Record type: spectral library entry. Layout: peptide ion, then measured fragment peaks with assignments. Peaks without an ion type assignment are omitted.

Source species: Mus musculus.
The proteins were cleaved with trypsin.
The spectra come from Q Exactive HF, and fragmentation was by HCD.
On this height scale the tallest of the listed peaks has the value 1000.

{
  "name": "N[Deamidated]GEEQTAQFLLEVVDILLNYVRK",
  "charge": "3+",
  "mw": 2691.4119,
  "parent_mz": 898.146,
  "ms2": [[1067.617, 1000, "y18(2+)"], [1133.672, 942, "y9"], [1017.095, 893, "y17(2+)"], [1232.747, 867, "y10"], [917.545, 858, "y15(2+)"], [302.098, 776, "b3"], [905.557, 715, "y7"], [1460.841, 688, "y12"], [792.472, 677, "y6"], [981.576, 626, "y16(2+)"], [1331.804, 590, "y11"], [1018.641, 524, "y8"], [679.388, 505, "y5"], [431.141, 474, "b4"], [102.056, 463, "immonium E"], [844.008, 458, "y14(2+)"], [1573.927, 450, "y13"], [787.469, 408, "y13(2+)"], [173.056, 378, "b2"], [413.127, 362, "b4-H2O"], [973.070, 359, "y16-NH3(2+)"], [1123.638, 354, "y19-NH3(2+)+i"], [1131.654, 314, "y19(2+)"], [120.081, 278, "immonium F"], [284.089, 271, "b3-H2O"], [565.347, 246, "y4"], [1123.135, 235, "y19-NH3(2+)"], [303.215, 228, "y2"], [730.931, 226, "y12(2+)"], [1196.164, 221, "y20(2+)"], [241.083, 216, "EE-H2O internal"], [259.092, 202, "EE internal"], [274.104, 202, "a3"], [147.113, 192, "y1"], [1119.489, 183, "b10"], [642.241, 177, "b6-H2O"]]
}
Chance of being right: 98%

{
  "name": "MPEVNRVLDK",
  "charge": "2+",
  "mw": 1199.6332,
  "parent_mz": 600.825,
  "ms2": [[535.305, 1000, "y9(2+)"], [104.053, 409, "immonium M"], [1069.602, 291, "y9"], [147.113, 243, "y1"], [972.549, 231, "y8"], [843.507, 179, "y7"], [262.140, 160, "y2"], [129.102, 145, "y1-H2O"], [130.086, 128, "y1-NH3"], [744.439, 126, "y6"], [1054.538, 125, "b9"], [227.103, 115, "PE internal"], [358.143, 100, "b3"], [939.512, 89, "b8"], [199.108, 80, "PE-CO internal"], [201.106, 78, "a2"], [592.316, 77, "prec-NH3(2+)"], [526.794, 72, "y9-NH3(2+)"], [591.821, 60, "prec-H2O(2+)"], [526.299, 58, "y9-H2O(2+)"], [486.778, 57, "y8(2+)"], [229.099, 51, "b2"], [375.225, 45, "y3"]]
}
Chance of being right: 99%

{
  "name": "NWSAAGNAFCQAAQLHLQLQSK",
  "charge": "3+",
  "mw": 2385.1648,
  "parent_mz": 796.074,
  "ms2": [[273.135, 1000, "a2"], [120.081, 560, "immonium F"], [301.129, 533, "b2"], [159.091, 371, "immonium W"], [147.113, 365, "y1"], [129.102, 345, "y1-H2O"], [790.396, 318, "prec-NH3(3+)"], [1043.536, 316, "y20(2+)"], [853.488, 312, "y7"], [110.072, 304, "immonium H"], [284.101, 295, "b2-NH3"], [964.495, 275, "y18(2+)"], [1165.679, 237, "y10"], [1236.703, 225, "y11"], [928.972, 216, "y17(2+)"], [1467.799, 206, "y13"], [956.465, 191, "b18(2+)"], [362.204, 183, "y3"], [966.583, 182, "y8"], [234.145, 179, "y2"], [370.152, 177, "b3-H2O"], [475.284, 171, "y4"], [101.071, 168, "immonium Q"]]
}
Chance of being right: 90%